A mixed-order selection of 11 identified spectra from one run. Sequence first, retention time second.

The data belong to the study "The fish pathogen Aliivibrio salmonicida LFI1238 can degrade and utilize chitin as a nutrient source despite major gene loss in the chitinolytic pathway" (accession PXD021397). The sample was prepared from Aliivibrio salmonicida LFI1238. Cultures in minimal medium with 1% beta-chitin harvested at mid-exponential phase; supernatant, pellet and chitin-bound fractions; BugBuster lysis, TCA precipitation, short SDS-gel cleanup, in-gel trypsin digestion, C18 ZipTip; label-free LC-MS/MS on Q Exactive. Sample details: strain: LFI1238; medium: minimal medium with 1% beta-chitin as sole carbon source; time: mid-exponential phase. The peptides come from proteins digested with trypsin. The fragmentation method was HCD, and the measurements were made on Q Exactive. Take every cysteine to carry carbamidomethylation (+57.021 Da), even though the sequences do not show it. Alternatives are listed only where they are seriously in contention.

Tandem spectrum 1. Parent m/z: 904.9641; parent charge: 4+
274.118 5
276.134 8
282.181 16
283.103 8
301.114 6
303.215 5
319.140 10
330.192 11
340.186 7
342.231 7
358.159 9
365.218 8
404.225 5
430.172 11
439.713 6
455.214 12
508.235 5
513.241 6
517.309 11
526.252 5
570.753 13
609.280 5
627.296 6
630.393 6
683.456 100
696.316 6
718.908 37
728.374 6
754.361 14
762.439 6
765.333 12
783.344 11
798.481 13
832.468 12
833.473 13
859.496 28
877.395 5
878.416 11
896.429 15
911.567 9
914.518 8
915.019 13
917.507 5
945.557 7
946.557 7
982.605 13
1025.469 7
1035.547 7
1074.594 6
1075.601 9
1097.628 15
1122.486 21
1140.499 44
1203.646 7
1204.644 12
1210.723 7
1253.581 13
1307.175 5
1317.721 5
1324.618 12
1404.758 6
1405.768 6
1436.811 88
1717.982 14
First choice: HPLCTSSLEDLAEGNFQPAIPEIDALDPALVKR
Probability: 0.99
Could also be: -
Peak identities:
274.118 5 ?
276.134 8 internal-FQ
282.181 16 internal-PAI
283.103 8 internal-EGN-H2O
301.114 6 internal-EGN
303.215 5 y2+
319.140 10 internal-GNF
330.192 11 b3-H2O+
340.186 7 internal-IPE
342.231 7 y6++
358.159 9 internal-LED
365.218 8 ?
404.225 5 ?
430.172 11 ?
439.713 6 b8-H2O++
455.214 12 internal-PEID
508.235 5 b4+
513.241 6 b9++
517.309 11 ?
526.252 5 internal-PEIDA
570.753 13 b10++
609.280 5 b5+
627.296 6 b11++
630.393 6 ?
683.456 100 y6+
696.316 6 b6+
718.908 37 y13++
728.374 6 ?
754.361 14 ?
762.439 6 ?
765.333 12 b7-H2O+
783.344 11 b7+
798.481 13 y7+
832.468 12 ?
833.473 13 ?
859.496 28 y16++
877.395 5 b16-H2O++
878.416 11 b8-H2O+
896.429 15 b8+
911.567 9 y8+
914.518 8 y17-H2O++
915.019 13 y17-NH3++
917.507 5 ?
945.557 7 ?
946.557 7 ?
982.605 13 y9+
1025.469 7 b9+
1035.547 7 ?
1074.594 6 ?
1075.601 9 ?
1097.628 15 y10+
1122.486 21 b10-H2O+
1140.499 44 b10+
1203.646 7 ?
1204.644 12 ?
1210.723 7 y11+
1253.581 13 b11+
1307.175 5 ?
1317.721 5 ?
1324.618 12 b12+
1404.758 6 ?
1405.768 6 ?
1436.811 88 y13+
1717.982 14 y16+
Recorded at 55.3 min

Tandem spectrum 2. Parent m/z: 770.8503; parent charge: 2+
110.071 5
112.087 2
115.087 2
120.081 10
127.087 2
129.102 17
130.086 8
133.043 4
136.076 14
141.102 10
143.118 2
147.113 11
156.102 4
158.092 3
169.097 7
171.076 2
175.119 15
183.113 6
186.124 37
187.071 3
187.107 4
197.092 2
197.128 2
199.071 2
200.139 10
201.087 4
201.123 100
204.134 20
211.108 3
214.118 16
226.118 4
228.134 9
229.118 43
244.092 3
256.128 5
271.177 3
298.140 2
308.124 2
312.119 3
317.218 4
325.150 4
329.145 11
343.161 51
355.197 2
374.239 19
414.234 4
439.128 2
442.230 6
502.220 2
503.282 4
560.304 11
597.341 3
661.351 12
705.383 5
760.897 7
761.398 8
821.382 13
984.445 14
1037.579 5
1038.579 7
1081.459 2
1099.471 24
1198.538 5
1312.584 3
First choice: DINVDYCTGEGLGK
Probability: 0.99
Could also be: -
Peak identities:
110.071 5 ?
112.087 2 ?
115.087 2 ?
120.081 10 ?
127.087 2 ?
129.102 17 y1-H2O+
130.086 8 y1-NH3+
133.043 4 C(cam) immonium
136.076 14 Y immonium
141.102 10 ?
143.118 2 ?
147.113 11 y1+
156.102 4 ?
158.092 3 ?
169.097 7 ?
171.076 2 ?
175.119 15 ?
183.113 6 ?
186.124 37 y2-H2O+
187.071 3 internal-GE
187.107 4 y2-NH3+
197.092 2 ?
197.128 2 ?
199.071 2 ?
200.139 10 internal-IN-CO
201.087 4 ?
201.123 100 a2+
204.134 20 y2+
211.108 3 b2-H2O+
214.118 16 internal-NV
226.118 4 ?
228.134 9 internal-IN
229.118 43 b2+
244.092 3 internal-GEG
256.128 5 ?
271.177 3 ?
298.140 2 ?
308.124 2 ?
312.119 3 ?
317.218 4 y3+
325.150 4 b3-H2O+
329.145 11 internal-NVD
343.161 51 b3+
355.197 2 ?
374.239 19 y4+
414.234 4 a4+
439.128 2 internal-DYC
442.230 6 b4+
502.220 2 ?
503.282 4 y5+
560.304 11 y6+
597.341 3 ?
661.351 12 y7+
705.383 5 ?
760.897 7 ?
761.398 8 ?
821.382 13 y8+
984.445 14 y9+
1037.579 5 ?
1038.579 7 ?
1081.459 2 y10-H2O+
1099.471 24 y10+
1198.538 5 y11+
1312.584 3 y12+
Recorded at 31.1 min

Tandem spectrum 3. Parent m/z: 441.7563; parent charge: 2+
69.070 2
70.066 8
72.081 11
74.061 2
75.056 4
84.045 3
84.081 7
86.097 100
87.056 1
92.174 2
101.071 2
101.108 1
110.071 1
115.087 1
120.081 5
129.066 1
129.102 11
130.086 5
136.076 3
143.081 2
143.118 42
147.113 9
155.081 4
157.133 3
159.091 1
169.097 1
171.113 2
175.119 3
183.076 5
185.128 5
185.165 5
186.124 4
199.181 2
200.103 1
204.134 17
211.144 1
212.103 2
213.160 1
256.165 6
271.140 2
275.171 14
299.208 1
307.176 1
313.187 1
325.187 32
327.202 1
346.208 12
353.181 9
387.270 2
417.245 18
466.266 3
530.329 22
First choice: [-17.0265]-QAGILAAAGK
Probability: 0.99
Could also be: -
Peak identities:
69.070 2 ?
70.066 8 ?
72.081 11 ?
74.061 2 ?
75.056 4 ?
84.045 3 a1+
84.081 7 K-NH3 immonium
86.097 100 L/I immonium
87.056 1 ?
92.174 2 ?
101.071 2 Q immonium
101.108 1 K immonium
110.071 1 ?
115.087 1 internal-AA-CO
120.081 5 ?
129.066 1 internal-AG
129.102 11 y1-H2O+
130.086 5 y1-NH3+
136.076 3 ?
143.081 2 internal-AA
143.118 42 internal-GI-CO
147.113 9 y1+
155.081 4 a2+
157.133 3 internal-LA-CO
159.091 1 ?
169.097 1 ?
171.113 2 internal-GI
175.119 3 ?
183.076 5 b2+
185.128 5 internal-LA
185.165 5 ?
186.124 4 y2-H2O+
199.181 2 ?
200.103 1 internal-AAG
204.134 17 y2+
211.144 1 ?
212.103 2 a3+
213.160 1 ?
256.165 6 internal-LAA
271.140 2 internal-AAAG
275.171 14 y3+
299.208 1 ?
307.176 1 ?
313.187 1 ?
325.187 32 a4+
327.202 1 internal-LAAA
346.208 12 y4+
353.181 9 b4+
387.270 2 ?
417.245 18 y5+
466.266 3 b5+
530.329 22 y6+
Recorded at 35.6 min

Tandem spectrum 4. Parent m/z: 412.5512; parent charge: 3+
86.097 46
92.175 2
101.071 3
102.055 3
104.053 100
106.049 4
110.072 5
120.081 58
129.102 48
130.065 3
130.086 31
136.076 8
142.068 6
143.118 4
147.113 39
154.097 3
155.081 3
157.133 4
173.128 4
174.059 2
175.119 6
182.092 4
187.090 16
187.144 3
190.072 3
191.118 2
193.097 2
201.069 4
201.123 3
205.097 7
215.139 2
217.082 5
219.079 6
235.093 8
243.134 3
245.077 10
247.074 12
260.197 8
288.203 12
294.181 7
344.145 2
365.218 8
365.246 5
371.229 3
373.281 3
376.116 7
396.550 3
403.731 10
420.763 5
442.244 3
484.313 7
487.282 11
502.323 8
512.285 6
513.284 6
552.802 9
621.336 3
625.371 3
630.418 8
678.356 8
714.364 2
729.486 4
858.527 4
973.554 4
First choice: MMDEVKELLK
Probability: 0.99
Could also be: -
Peak identities:
86.097 46 L/I immonium
92.175 2 ?
101.071 3 ?
102.055 3 E immonium
104.053 100 M immonium
106.049 4 ?
110.072 5 ?
120.081 58 ?
129.102 48 y1-H2O+
130.065 3 ?
130.086 31 y1-NH3+
136.076 8 ?
142.068 6 ?
143.118 4 ?
147.113 39 y1+
154.097 3 ?
155.081 3 ?
157.133 4 ?
173.128 4 ?
174.059 2 ?
175.119 6 ?
182.092 4 ?
187.090 16 ?
187.144 3 y3++
190.072 3 ?
191.118 2 ?
193.097 2 ?
201.069 4 ?
201.123 3 ?
205.097 7 ?
215.139 2 internal-EL-CO
217.082 5 ?
219.079 6 internal-MD-CO
235.093 8 a2+
243.134 3 internal-EL
245.077 10 b2-H2O+
247.074 12 internal-MD
260.197 8 y2+
288.203 12 ?
294.181 7 ?
344.145 2 internal-DEV
365.218 8 ?
365.246 5 y6++
371.229 3 internal-KEL
373.281 3 y3+
376.116 7 internal-MDE
396.550 3 ?
403.731 10 ?
420.763 5 y7-H2O++
442.244 3 ?
484.313 7 y4-H2O+
487.282 11 y8++
502.323 8 y4+
512.285 6 ?
513.284 6 ?
552.802 9 y9++
621.336 3 ?
625.371 3 ?
630.418 8 y5+
678.356 8 ?
714.364 2 ?
729.486 4 y6+
858.527 4 y7+
973.554 4 y8+
Looks chimeric with: QALFAFK [z=2] - y2+ = 294.181 | y3+ = 365.218 | y4+ = 512.285 | y5+ = 625.371 | b6+ = 678.356
Recorded at 31.8 min

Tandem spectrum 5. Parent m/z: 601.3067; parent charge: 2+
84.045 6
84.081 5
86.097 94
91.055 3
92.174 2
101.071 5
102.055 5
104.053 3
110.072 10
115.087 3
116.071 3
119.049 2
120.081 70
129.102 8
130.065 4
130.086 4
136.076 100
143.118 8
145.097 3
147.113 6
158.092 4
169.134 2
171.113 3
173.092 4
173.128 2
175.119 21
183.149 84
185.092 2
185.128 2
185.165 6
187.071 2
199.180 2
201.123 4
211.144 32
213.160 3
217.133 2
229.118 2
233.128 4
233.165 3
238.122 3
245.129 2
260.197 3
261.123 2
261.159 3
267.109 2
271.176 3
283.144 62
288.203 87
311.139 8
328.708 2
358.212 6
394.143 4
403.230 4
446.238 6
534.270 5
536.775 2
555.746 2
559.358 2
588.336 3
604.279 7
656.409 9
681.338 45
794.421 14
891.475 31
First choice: YFPIFMDIR
Probability: 0.99
Could also be: -
Peak identities:
84.045 6 ?
84.081 5 ?
86.097 94 L/I immonium
91.055 3 ?
92.174 2 ?
101.071 5 ?
102.055 5 ?
104.053 3 M immonium
110.072 10 ?
115.087 3 ?
116.071 3 ?
119.049 2 ?
120.081 70 F immonium
129.102 8 ?
130.065 4 ?
130.086 4 ?
136.076 100 Y immonium
143.118 8 ?
145.097 3 ?
147.113 6 ?
158.092 4 y1-NH3+
169.134 2 ?
171.113 3 ?
173.092 4 ?
173.128 2 ?
175.119 21 y1+
183.149 84 internal-PI-CO
185.092 2 ?
185.128 2 ?
185.165 6 ?
187.071 2 ?
199.180 2 ?
201.123 4 internal-DI-CO
211.144 32 internal-PI
213.160 3 ?
217.133 2 internal-FP-CO
229.118 2 internal-DI
233.128 4 ?
233.165 3 internal-IF-CO
238.122 3 ?
245.129 2 internal-FP
260.197 3 ?
261.123 2 ?
261.159 3 internal-IF
267.109 2 ?
271.176 3 y2-NH3+
283.144 62 a2+
288.203 87 y2+
311.139 8 b2+
328.708 2 ?
358.212 6 internal-FPI
394.143 4 internal-FMD
403.230 4 y3+
446.238 6 y7++
534.270 5 y4+
536.775 2 ?
555.746 2 ?
559.358 2 ?
588.336 3 ?
604.279 7 internal-PIFMD
656.409 9 ?
681.338 45 y5+
794.421 14 y6+
891.475 31 y7+
Recorded at 53.3 min

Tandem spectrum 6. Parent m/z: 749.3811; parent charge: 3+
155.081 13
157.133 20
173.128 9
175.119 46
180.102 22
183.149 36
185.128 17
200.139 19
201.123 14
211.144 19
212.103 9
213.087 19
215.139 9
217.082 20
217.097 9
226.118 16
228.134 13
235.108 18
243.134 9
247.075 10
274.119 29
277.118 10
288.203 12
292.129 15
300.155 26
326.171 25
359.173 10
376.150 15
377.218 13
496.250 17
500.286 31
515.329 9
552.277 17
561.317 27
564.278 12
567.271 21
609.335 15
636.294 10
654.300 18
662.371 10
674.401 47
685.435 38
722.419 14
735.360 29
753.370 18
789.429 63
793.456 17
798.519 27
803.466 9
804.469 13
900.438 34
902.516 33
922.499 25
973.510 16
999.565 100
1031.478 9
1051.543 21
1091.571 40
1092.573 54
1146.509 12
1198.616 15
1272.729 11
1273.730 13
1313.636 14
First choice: NLMHASVFMDTPLDICLLR
Probability: 0.90
Could also be: -
Peak identities:
155.081 13 ?
157.133 20 ?
173.128 9 ?
175.119 46 y1+
180.102 22 ?
183.149 36 internal-PL-CO
185.128 17 ?
200.139 19 a2+
201.123 14 ?
211.144 19 internal-PL
212.103 9 ?
213.087 19 ?
215.139 9 ?
217.082 20 internal-DT
217.097 9 ?
226.118 16 ?
228.134 13 b2+
235.108 18 ?
243.134 9 ?
247.075 10 internal-MD
274.119 29 ?
277.118 10 ?
288.203 12 y2+
292.129 15 ?
300.155 26 ?
326.171 25 internal-PLD
359.173 10 b3+
376.150 15 ?
377.218 13 ?
496.250 17 ?
500.286 31 y8++
515.329 9 ?
552.277 17 ?
561.317 27 y4+
564.278 12 ?
567.271 21 b5+
609.335 15 ?
636.294 10 b6-H2O+
654.300 18 b6+
662.371 10 ?
674.401 47 y5+
685.435 38 ?
722.419 14 ?
735.360 29 b7-H2O+
753.370 18 b7+
789.429 63 y6+
793.456 17 ?
798.519 27 ?
803.466 9 ?
804.469 13 ?
900.438 34 b8+
902.516 33 y7+
922.499 25 ?
973.510 16 ?
999.565 100 y8+
1031.478 9 b9+
1051.543 21 ?
1091.571 40 ?
1092.573 54 ?
1146.509 12 b10+
1198.616 15 y10-NH3+
1272.729 11 ?
1273.730 13 ?
1313.636 14 ?
Recorded at 55.3 min

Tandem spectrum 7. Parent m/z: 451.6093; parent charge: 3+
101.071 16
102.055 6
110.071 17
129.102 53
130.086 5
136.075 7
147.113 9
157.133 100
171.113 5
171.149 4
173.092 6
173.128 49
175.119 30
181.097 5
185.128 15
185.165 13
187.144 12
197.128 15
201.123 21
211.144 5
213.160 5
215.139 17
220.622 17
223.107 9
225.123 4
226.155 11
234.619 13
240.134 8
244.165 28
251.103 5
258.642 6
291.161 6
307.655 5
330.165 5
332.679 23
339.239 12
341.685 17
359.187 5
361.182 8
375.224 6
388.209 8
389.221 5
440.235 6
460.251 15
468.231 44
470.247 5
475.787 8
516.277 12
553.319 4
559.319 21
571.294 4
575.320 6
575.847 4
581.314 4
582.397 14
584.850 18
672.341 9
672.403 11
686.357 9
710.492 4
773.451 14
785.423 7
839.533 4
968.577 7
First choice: AISIEEKPLKPK
Probability: 0.99
Could also be: -
Peak identities:
101.071 16 ?
102.055 6 E immonium
110.071 17 ?
129.102 53 y1-H2O+
130.086 5 y1-NH3+
136.075 7 ?
147.113 9 y1+
157.133 100 a2+
171.113 5 ?
171.149 4 ?
173.092 6 ?
173.128 49 ?
175.119 30 ?
181.097 5 ?
185.128 15 b2+
185.165 13 ?
187.144 12 ?
197.128 15 ?
201.123 21 ?
211.144 5 ?
213.160 5 ?
215.139 17 ?
220.622 17 ?
223.107 9 ?
225.123 4 ?
226.155 11 y2-H2O+
234.619 13 ?
240.134 8 ?
244.165 28 y2+
251.103 5 ?
258.642 6 ?
291.161 6 ?
307.655 5 ?
330.165 5 internal-SIE
332.679 23 ?
339.239 12 internal-KPL
341.685 17 ?
359.187 5 ?
361.182 8 ?
375.224 6 ?
388.209 8 ?
389.221 5 ?
440.235 6 ?
460.251 15 ?
468.231 44 ?
470.247 5 ?
475.787 8 y8-H2O++
516.277 12 ?
553.319 4 ?
559.319 21 ?
571.294 4 ?
575.320 6 ?
575.847 4 y10-H2O++
581.314 4 ?
582.397 14 y5+
584.850 18 y10++
672.341 9 ?
672.403 11 ?
686.357 9 ?
710.492 4 y6+
773.451 14 ?
785.423 7 ?
839.533 4 y7+
968.577 7 y8+
Recorded at 15.3 min

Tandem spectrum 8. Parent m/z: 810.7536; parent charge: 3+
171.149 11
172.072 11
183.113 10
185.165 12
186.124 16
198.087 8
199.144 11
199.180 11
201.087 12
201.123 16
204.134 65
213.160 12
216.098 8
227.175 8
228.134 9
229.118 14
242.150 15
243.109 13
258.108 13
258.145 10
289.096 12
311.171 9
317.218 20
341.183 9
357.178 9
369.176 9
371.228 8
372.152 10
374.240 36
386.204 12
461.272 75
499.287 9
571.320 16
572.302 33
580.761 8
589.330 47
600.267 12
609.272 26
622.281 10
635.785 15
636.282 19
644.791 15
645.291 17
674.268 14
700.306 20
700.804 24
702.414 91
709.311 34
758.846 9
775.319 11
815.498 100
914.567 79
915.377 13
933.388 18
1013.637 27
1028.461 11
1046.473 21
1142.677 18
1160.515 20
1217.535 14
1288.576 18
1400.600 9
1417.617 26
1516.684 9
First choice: AGCTFHTGTLNGAEVVLLQSGIGK
Probability: 0.99
Could also be: -
Peak identities:
171.149 11 internal-VV-CO
172.072 11 internal-NG
183.113 10 ?
185.165 12 internal-VL-CO
186.124 16 y2-H2O+
198.087 8 internal-QS-H2O
199.144 11 internal-VV
199.180 11 internal-LL-CO
201.087 12 internal-AE
201.123 16 internal-EV-CO
204.134 65 y2+
213.160 12 internal-VL
216.098 8 internal-QS
227.175 8 internal-LL
228.134 9 internal-LN
229.118 14 internal-EV
242.150 15 internal-LQ
243.109 13 internal-NGA
258.108 13 internal-GAE
258.145 10 internal-SGI
289.096 12 b3+
311.171 9 ?
317.218 20 y3+
341.183 9 ?
357.178 9 internal-GAEV
369.176 9 ?
371.228 8 ?
372.152 10 internal-NGAE
374.240 36 y4+
386.204 12 internal-GTLN
461.272 75 y5+
499.287 9 ?
571.320 16 y6-H2O+
572.302 33 y6-NH3+
580.761 8 b11++
589.330 47 y6+
600.267 12 b12-H2O++
609.272 26 b12++
622.281 10 ?
635.785 15 b13-H2O++
636.282 19 b13-NH3++
644.791 15 b13++
645.291 17 b13++ isotope
674.268 14 b6+
700.306 20 b14-H2O++
700.804 24 b14-NH3++
702.414 91 y7+
709.311 34 b14++
758.846 9 b15++
775.319 11 b7+
815.498 100 y8+
914.567 79 y9+
915.377 13 b9-H2O+
933.388 18 b9+
1013.637 27 y10+
1028.461 11 b10-H2O+
1046.473 21 b10+
1142.677 18 y11+
1160.515 20 b11+
1217.535 14 b12+
1288.576 18 b13+
1400.600 9 b14-NH3+
1417.617 26 b14+
1516.684 9 b15+
Recorded at 41.2 min

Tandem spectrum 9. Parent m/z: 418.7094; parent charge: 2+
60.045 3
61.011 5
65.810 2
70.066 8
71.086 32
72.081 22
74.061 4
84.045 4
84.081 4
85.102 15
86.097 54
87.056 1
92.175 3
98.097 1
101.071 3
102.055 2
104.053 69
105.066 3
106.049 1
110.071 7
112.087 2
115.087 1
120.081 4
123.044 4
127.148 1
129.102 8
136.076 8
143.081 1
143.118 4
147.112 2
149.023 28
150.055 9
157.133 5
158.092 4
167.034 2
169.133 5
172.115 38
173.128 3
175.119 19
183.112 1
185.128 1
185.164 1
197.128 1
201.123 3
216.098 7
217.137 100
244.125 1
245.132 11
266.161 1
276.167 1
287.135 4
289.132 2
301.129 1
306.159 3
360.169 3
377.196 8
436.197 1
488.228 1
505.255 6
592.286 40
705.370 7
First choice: MLSQAMR
Probability: 0.99
Could also be: -
Peak identities:
60.045 3 S immonium
61.011 5 ?
65.810 2 ?
70.066 8 ?
71.086 32 ?
72.081 22 ?
74.061 4 ?
84.045 4 Q-NH3 immonium
84.081 4 ?
85.102 15 ?
86.097 54 L/I immonium
87.056 1 ?
92.175 3 ?
98.097 1 ?
101.071 3 Q immonium
102.055 2 ?
104.053 69 M immonium
105.066 3 ?
106.049 1 ?
110.071 7 ?
112.087 2 R-NH3 immonium
115.087 1 ?
120.081 4 ?
123.044 4 ?
127.148 1 ?
129.102 8 ?
136.076 8 ?
143.081 1 ?
143.118 4 ?
147.112 2 ?
149.023 28 ?
150.055 9 ?
157.133 5 ?
158.092 4 y1-NH3+
167.034 2 ?
169.133 5 ?
172.115 38 ?
173.128 3 internal-LS-CO
175.119 19 y1+
183.112 1 internal-LS-H2O
185.128 1 ?
185.164 1 ?
197.128 1 ?
201.123 3 internal-LS
216.098 7 internal-SQ
217.137 100 a2+
244.125 1 ?
245.132 11 b2+
266.161 1 ?
276.167 1 ?
287.135 4 internal-SQA
289.132 2 y2-NH3+
301.129 1 ?
306.159 3 y2+
360.169 3 y3-NH3+
377.196 8 y3+
436.197 1 ?
488.228 1 y4-NH3+
505.255 6 y4+
592.286 40 y5+
705.370 7 y6+
Recorded at 15.3 min

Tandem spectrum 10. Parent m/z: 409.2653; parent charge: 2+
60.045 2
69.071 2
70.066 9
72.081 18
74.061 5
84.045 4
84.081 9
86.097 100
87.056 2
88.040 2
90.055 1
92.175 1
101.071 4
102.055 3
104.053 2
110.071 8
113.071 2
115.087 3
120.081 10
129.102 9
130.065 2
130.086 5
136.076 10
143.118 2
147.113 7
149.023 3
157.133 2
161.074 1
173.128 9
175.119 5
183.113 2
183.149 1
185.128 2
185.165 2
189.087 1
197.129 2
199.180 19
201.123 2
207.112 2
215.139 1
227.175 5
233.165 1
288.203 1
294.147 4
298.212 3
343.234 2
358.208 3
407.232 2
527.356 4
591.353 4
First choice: IIALLM[+15.9949]K
Probability: 0.99
Could also be: -
Peak identities:
60.045 2 ?
69.071 2 ?
70.066 9 ?
72.081 18 ?
74.061 5 ?
84.045 4 ?
84.081 9 K-NH3 immonium
86.097 100 L/I immonium
87.056 2 ?
88.040 2 ?
90.055 1 ?
92.175 1 ?
101.071 4 ?
102.055 3 ?
104.053 2 M immonium
110.071 8 ?
113.071 2 ?
115.087 3 ?
120.081 10 ?
129.102 9 y1-H2O+
130.065 2 ?
130.086 5 y1-NH3+
136.076 10 ?
143.118 2 ?
147.113 7 y1+
149.023 3 ?
157.133 2 internal-IA-CO
161.074 1 ?
173.128 9 ?
175.119 5 ?
183.113 2 ?
183.149 1 ?
185.128 2 internal-IA
185.165 2 ?
189.087 1 ?
197.129 2 ?
199.180 19 a2+
201.123 2 ?
207.112 2 ?
215.139 1 ?
227.175 5 b2+
233.165 1 ?
288.203 1 ?
294.147 4 y2+
298.212 3 b3+
343.234 2 y3-CH4SO+
358.208 3 ?
407.232 2 y3+
527.356 4 y5-CH4SO+
591.353 4 y5+
Recorded at 28.3 min

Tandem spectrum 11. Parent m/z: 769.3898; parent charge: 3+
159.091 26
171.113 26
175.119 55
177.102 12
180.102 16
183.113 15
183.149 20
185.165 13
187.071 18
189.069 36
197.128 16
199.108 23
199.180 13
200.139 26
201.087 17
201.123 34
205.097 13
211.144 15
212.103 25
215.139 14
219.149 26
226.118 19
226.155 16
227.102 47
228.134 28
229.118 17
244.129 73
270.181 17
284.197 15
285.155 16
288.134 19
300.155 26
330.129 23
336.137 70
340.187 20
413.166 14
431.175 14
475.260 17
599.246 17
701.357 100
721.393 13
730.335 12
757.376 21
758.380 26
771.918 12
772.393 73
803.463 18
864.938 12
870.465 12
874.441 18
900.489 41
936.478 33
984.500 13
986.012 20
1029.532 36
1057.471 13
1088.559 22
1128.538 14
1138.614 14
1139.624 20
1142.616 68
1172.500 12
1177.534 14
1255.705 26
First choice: MGFVDDVTWILEKAPETAQR
Probability: 0.99
Could also be: -
Peak identities:
159.091 26 W immonium
171.113 26 ?
175.119 55 y1+
177.102 12 internal-GF-CO
180.102 16 ?
183.113 15 internal-VT-H2O
183.149 20 ?
185.165 13 ?
187.071 18 ?
189.069 36 b2+
197.128 16 ?
199.108 23 internal-PE-CO
199.180 13 ?
200.139 26 internal-KA
201.087 17 ?
201.123 34 internal-VT
205.097 13 internal-GF
211.144 15 ?
212.103 25 ?
215.139 14 ?
219.149 26 ?
226.118 19 ?
226.155 16 ?
227.102 47 internal-PE
228.134 28 ?
229.118 17 ?
244.129 73 ?
270.181 17 ?
284.197 15 ?
285.155 16 ?
288.134 19 internal-TW
300.155 26 ?
330.129 23 internal-VDD
336.137 70 b3+
340.187 20 ?
413.166 14 ?
431.175 14 internal-DDVT
475.260 17 y4+
599.246 17 ?
701.357 100 y6+
721.393 13 y12++
730.335 12 ?
757.376 21 ?
758.380 26 ?
771.918 12 y13++
772.393 73 y7+
803.463 18 ?
864.938 12 ?
870.465 12 ?
874.441 18 ?
900.489 41 y8+
936.478 33 y16++
984.500 13 ?
986.012 20 y17++
1029.532 36 y9+
1057.471 13 ?
1088.559 22 ?
1128.538 14 ?
1138.614 14 ?
1139.624 20 ?
1142.616 68 y10+
1172.500 12 ?
1177.534 14 ?
1255.705 26 y11+
Recorded at 57.6 min